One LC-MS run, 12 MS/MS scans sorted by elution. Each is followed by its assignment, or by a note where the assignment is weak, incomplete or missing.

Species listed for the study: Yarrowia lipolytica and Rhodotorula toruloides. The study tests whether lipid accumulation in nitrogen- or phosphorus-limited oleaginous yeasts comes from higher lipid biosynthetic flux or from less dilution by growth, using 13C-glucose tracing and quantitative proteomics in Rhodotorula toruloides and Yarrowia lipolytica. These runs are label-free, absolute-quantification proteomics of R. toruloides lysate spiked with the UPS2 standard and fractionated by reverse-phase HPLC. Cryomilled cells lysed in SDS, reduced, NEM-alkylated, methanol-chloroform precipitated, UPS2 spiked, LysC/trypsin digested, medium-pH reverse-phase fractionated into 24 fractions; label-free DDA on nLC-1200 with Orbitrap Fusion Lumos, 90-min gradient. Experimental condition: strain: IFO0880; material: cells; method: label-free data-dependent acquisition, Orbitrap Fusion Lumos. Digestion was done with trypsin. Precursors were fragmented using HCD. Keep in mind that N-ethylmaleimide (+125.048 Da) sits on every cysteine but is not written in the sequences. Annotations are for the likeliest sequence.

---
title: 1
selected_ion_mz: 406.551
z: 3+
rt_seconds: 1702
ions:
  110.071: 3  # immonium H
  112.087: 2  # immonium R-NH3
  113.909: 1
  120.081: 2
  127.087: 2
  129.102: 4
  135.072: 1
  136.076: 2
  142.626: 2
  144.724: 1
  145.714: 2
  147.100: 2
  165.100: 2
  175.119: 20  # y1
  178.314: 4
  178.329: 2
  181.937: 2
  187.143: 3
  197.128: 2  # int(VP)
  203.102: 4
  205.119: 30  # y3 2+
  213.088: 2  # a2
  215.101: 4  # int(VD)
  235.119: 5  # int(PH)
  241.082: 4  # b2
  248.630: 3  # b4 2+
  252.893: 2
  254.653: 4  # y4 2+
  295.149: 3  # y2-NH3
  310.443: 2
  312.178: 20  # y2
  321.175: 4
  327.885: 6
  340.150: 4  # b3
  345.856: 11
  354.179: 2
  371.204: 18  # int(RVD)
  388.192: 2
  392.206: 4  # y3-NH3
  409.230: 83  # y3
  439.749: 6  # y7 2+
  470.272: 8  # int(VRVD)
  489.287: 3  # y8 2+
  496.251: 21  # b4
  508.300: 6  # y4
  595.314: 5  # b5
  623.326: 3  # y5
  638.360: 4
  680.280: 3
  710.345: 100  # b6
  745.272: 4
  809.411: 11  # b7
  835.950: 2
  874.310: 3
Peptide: (pyro)-EEVRVDVPHR
ID confidence: medium
Precursor neutral mass: 1216.631 Da

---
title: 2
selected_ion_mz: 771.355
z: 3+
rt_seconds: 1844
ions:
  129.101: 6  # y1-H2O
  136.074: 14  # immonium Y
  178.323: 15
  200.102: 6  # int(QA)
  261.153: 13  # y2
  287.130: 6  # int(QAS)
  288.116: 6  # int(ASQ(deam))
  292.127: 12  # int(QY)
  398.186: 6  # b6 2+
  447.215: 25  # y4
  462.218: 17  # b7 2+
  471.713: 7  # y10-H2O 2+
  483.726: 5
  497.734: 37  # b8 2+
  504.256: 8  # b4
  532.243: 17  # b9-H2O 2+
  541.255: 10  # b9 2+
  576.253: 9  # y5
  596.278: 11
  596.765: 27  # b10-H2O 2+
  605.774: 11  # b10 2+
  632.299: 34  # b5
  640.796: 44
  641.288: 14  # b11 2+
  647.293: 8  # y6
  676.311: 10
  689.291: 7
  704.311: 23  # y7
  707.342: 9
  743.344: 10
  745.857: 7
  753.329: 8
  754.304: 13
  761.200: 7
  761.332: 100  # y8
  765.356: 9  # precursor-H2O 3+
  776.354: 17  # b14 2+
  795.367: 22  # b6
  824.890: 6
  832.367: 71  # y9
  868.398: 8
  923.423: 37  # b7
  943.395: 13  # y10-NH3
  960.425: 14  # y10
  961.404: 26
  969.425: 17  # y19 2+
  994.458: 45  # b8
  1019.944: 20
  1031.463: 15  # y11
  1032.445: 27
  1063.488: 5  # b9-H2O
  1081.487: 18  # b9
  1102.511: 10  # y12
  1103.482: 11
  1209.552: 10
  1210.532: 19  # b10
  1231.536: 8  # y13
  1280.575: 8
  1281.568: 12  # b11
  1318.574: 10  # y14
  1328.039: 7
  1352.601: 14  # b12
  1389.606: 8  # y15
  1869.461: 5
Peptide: RFAEQYQASQ(deam)AAQAGGAEGENK
ID confidence: fairly high
Mods: deamidation on Q10; Formula: C96H146N30O37; Precursor neutral mass: 2311.043 Da

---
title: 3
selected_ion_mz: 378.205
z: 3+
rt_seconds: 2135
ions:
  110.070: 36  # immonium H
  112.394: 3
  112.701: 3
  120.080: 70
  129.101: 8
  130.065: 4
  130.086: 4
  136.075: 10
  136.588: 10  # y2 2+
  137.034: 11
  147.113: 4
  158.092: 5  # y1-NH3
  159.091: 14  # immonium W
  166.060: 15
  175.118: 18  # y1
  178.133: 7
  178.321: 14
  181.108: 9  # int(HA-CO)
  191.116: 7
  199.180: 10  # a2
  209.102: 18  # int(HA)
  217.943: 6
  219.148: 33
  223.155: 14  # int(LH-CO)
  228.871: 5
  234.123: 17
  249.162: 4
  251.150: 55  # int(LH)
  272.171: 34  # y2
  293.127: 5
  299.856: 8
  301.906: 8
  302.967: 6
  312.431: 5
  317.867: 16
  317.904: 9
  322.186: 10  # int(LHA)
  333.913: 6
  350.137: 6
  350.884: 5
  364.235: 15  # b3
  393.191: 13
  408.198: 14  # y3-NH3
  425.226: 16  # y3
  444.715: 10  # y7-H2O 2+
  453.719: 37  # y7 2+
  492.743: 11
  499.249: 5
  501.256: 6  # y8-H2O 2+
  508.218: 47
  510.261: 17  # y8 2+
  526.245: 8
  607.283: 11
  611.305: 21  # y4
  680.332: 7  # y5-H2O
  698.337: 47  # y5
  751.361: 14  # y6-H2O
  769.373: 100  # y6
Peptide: ILHASWH(ox)PR
ID confidence: medium
Precursor neutral mass: 1131.593 Da

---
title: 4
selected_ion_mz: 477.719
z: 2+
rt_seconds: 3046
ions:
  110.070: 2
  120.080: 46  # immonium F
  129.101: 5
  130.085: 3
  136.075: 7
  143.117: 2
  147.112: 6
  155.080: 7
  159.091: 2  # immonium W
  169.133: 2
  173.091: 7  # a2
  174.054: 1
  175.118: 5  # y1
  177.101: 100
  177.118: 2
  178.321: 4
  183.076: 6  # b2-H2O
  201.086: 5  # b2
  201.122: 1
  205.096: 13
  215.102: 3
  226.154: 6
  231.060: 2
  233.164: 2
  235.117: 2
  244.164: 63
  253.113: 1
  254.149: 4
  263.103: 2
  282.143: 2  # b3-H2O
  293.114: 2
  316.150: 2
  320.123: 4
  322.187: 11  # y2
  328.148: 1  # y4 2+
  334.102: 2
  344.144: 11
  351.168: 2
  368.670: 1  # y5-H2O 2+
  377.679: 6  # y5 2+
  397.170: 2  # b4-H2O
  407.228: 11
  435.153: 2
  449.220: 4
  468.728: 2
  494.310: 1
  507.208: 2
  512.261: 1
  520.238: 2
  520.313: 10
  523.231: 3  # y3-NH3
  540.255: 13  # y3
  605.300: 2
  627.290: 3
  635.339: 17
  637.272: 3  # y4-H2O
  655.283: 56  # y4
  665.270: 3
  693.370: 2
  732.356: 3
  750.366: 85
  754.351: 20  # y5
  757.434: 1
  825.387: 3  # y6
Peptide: EAVDW(diox)FR
ID confidence: fairly high
Mods: dioxidation on W5; Formula: C43H59N11O14; Precursor neutral mass: 953.423 Da

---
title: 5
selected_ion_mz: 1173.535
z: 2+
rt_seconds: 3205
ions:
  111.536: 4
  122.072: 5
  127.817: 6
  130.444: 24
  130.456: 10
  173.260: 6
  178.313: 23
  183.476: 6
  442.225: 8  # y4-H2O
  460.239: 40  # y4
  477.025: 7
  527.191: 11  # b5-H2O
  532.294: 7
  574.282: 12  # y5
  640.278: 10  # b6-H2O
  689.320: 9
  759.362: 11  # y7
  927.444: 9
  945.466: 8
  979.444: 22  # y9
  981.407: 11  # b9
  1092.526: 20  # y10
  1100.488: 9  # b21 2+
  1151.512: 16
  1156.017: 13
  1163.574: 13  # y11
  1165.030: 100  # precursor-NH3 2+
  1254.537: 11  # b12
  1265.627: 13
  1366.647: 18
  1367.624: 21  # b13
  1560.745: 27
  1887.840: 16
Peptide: CAGTSLEGHTTALGYANNPSEK
ID confidence: fairly high
Mods: only the fixed ones; Formula: C98H152N28O37S; Precursor neutral mass: 2345.055 Da; Termini: one end was not made by the enzyme

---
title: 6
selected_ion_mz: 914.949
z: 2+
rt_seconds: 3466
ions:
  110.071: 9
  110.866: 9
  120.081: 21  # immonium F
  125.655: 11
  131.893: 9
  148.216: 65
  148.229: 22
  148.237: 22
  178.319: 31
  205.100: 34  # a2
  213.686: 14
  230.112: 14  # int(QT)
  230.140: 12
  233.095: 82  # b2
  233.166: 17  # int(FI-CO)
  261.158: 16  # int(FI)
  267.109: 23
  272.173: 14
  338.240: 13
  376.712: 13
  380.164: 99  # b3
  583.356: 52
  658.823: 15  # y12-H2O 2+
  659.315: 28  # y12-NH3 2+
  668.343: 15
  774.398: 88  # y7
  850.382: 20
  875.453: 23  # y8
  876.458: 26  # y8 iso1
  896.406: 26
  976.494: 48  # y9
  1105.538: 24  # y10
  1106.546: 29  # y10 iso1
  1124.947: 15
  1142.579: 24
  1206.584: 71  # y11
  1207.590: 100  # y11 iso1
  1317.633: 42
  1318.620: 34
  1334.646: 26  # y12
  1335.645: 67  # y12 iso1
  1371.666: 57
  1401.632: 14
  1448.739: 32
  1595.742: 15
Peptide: TMFIQTETTPNTDSLK with an M+2 precursor
ID confidence: high
Mods: none; Formula: C78H127N19O29S; Precursor neutral mass: 1827.883 Da (M+2 peak)

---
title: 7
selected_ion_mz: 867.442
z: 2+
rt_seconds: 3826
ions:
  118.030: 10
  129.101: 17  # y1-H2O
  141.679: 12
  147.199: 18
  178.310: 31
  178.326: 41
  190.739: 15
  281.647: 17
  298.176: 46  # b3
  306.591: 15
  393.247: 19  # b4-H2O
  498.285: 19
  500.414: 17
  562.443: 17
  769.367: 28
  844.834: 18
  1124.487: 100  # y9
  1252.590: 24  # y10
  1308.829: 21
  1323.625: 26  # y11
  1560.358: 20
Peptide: PVTIAKPDTFEQMEK
ID confidence: fairly high
Mods: none; Formula: C77H124N18O25S; Precursor neutral mass: 1732.869 Da; Termini: one end was not made by the enzyme

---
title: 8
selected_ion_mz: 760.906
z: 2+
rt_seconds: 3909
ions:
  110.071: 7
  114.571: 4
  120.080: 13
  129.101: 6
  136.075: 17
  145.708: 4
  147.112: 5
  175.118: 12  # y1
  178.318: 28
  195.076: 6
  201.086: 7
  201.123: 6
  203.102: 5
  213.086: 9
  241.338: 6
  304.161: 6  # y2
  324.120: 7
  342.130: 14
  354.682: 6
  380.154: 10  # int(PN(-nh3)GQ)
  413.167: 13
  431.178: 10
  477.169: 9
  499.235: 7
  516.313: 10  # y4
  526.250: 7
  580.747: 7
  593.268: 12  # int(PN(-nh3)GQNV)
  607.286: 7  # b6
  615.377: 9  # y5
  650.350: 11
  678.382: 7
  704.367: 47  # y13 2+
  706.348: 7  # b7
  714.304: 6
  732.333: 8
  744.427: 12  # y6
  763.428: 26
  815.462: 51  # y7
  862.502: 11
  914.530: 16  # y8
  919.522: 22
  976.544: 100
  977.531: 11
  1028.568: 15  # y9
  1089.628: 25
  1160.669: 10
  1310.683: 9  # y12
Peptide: LPN(-nh3)GQNVAEVLVER
ID confidence: low
Alternatives: LPNGQ(-nh3)NVAEVLVER (very low); ETEALGGVLSTSLSR with an M+1 precursor (very low)
Precursor neutral mass: 1519.797 Da

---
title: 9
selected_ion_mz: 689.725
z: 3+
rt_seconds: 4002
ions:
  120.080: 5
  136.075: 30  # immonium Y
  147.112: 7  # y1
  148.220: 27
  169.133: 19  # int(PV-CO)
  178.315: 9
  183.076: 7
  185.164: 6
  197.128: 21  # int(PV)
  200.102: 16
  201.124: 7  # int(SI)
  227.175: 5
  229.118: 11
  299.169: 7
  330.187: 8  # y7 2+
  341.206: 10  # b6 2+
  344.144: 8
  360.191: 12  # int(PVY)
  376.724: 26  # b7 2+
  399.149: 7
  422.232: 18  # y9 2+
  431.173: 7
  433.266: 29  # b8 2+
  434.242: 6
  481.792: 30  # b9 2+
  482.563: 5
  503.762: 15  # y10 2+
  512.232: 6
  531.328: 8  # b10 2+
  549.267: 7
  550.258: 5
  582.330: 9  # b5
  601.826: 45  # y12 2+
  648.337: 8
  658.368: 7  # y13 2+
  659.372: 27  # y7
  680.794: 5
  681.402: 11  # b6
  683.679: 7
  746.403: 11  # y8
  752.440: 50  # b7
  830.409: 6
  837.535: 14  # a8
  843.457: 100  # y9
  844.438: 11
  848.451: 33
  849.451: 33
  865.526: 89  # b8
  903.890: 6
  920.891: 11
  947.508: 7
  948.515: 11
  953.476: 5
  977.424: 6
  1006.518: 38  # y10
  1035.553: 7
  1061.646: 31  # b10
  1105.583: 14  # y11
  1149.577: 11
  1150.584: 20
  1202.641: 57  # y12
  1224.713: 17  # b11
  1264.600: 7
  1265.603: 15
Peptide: QRPSIVALPVYPSPGGTLSK
ID confidence: high
Mods: none; Formula: C94H155N25O27; Precursor neutral mass: 2066.153 Da; Termini: one end was not made by the enzyme

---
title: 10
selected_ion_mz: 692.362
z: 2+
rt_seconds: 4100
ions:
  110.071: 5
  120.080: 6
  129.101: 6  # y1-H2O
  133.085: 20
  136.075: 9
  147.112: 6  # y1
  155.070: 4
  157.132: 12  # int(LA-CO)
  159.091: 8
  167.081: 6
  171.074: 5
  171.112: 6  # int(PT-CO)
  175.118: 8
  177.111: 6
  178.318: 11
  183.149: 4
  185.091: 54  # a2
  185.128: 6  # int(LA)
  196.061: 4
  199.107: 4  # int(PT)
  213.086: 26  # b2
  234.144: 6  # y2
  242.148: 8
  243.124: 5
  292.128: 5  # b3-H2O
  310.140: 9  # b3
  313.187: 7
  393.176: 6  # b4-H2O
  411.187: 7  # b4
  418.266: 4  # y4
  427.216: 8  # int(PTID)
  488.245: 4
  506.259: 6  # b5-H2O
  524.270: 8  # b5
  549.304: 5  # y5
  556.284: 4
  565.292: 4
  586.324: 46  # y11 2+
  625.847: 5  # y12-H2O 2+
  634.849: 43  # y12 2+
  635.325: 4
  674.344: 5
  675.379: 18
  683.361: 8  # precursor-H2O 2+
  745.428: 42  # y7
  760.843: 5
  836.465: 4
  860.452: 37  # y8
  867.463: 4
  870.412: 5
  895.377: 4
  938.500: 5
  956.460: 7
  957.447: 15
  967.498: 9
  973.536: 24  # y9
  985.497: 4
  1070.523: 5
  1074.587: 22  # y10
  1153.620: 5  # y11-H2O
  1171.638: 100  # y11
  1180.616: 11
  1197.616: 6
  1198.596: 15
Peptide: DPPTIDPVMLASK
ID confidence: high
Mods: none; Formula: C61H102N14O20S; Protein's organism: Rhodotorula toruloides; Precursor neutral mass: 1382.709 Da; Termini: one end was not made by the enzyme

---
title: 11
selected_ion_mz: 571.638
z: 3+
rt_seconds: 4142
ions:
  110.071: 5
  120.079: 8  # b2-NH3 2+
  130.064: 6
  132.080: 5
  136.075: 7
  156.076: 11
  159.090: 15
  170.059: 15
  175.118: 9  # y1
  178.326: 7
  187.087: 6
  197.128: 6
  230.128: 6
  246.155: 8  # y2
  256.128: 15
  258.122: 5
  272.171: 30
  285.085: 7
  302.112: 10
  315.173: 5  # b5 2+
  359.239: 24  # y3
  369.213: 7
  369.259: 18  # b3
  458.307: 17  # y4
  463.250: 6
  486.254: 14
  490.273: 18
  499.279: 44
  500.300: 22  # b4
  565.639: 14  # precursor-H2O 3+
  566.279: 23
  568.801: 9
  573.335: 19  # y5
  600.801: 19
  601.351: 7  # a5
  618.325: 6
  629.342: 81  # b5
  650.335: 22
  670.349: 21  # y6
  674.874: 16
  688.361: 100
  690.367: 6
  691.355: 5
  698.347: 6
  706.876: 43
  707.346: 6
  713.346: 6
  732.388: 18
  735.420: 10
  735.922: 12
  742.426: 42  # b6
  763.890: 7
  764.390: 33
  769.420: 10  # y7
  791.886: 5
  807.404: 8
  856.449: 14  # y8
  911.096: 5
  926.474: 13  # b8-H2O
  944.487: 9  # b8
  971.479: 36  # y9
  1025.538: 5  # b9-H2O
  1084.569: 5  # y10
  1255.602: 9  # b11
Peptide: RVIMELDSVD(-h2o)DVIAR
ID confidence: low
Alternatives: RVIMELDS(-h2o)VDDVIAR (very low)
Precursor neutral mass: 1711.892 Da

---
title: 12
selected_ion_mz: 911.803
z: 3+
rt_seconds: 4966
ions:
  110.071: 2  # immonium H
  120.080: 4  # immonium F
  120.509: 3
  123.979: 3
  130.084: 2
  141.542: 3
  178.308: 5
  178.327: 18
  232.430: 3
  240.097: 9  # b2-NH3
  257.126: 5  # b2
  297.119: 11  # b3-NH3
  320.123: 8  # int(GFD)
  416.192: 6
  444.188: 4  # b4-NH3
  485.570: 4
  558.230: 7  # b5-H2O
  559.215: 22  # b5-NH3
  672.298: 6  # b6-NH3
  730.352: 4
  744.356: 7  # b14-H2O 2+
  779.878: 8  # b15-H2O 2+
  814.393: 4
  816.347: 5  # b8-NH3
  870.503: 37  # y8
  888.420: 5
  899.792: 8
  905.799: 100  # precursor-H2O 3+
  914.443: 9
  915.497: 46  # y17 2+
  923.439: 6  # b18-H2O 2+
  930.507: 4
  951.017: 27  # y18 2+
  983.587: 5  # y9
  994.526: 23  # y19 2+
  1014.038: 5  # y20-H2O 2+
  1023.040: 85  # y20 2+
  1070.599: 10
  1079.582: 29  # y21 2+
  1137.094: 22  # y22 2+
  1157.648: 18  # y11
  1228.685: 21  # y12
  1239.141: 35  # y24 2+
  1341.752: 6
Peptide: QQGFDLGSAPH(ox)THLASSLPSAVDILR
ID confidence: very low
Alternatives: QQGFDLGSAPHTH(ox)LASSLPSAVDILR (very low)
Precursor neutral mass: 2732.387 Da